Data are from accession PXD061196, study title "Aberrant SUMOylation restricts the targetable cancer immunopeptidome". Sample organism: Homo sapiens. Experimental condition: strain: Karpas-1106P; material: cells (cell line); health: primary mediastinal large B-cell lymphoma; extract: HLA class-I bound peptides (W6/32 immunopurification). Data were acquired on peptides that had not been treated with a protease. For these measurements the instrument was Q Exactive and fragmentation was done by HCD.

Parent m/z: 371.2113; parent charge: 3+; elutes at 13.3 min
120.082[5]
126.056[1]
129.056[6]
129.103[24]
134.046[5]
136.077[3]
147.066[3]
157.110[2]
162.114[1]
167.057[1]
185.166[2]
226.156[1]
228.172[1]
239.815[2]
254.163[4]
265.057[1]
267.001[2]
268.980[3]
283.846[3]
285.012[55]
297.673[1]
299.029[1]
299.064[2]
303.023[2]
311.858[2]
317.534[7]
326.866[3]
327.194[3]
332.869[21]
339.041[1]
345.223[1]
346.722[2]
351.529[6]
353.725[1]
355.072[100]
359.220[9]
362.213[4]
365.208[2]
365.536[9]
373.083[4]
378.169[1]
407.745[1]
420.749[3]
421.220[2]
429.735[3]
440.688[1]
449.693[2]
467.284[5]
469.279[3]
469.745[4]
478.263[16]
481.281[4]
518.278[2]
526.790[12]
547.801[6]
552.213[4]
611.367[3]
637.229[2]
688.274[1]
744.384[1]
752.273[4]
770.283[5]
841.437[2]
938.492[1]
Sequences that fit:
  RPPARRPFD	99%
Chemical formula: C49H78N18O12; Calculated monoisotopic mass: 1110.6047 Da; Intensity explained: 17%; Cleavages seen: 4 of 8; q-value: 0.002; Protein match: Serine/arginine-rich splicing factor 7 (SRSF7, Q16629); Protein positions: 93-101; Taxon: Homo sapiens
Peak annotations:
478.263	y(8)^2
359.220	b(6)-17^2
365.536	precursor-17^3
120.082	imm. F
134.046	y(1)
254.163	b(2)
469.745	y(8)-17^2
481.281	b(8)-17^2
429.735	y(7)^2
841.437	y(7)-17
365.208	precursor-18^3
421.220	y(7)-17^2
407.745	b(7)-17^2
378.169	y(3)
938.492	y(8)-17
744.384	y(6)-17